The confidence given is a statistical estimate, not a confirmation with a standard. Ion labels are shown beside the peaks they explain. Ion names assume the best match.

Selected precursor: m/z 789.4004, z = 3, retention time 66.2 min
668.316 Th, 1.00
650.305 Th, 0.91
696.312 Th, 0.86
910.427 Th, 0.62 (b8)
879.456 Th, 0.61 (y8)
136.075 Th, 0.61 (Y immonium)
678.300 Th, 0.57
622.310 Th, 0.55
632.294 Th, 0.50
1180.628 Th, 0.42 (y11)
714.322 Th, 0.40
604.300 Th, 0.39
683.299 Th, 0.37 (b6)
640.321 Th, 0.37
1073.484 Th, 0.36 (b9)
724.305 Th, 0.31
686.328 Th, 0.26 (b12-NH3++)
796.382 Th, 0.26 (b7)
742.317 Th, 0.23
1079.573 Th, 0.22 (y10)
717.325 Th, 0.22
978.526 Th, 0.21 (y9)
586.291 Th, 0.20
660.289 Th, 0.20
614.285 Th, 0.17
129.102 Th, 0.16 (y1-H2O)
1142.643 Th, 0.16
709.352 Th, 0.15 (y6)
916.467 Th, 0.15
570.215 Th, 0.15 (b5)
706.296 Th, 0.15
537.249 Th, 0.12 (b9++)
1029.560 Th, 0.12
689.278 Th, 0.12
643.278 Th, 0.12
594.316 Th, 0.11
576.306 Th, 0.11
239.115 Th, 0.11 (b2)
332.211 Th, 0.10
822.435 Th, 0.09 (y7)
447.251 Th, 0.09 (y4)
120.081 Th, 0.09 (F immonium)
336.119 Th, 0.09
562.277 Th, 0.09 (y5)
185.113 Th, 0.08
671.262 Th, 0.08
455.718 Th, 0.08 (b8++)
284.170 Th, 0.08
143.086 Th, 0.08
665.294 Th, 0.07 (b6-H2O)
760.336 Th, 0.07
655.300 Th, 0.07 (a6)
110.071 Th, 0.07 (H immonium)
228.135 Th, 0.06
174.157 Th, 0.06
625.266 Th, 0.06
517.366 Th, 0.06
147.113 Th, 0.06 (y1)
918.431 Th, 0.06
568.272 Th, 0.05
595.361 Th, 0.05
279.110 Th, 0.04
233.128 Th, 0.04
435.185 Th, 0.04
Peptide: THDTDILNYLTTVGLFDDGKK
Probability: 0.99
Runners-up: none close
Modified residues: none
Elemental formula: C105H164N26O36
Calculated monoisotopic mass: 2365.1802 Da
Precursor error: -0.3 ppm
Cleavages seen: 15 of 20
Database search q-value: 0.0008
Observed mass: 2365.179 Da
Residues the ladder does not order: T1-H2, D3-D5, D18-K20

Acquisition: The peptides result from digestion with trypsin.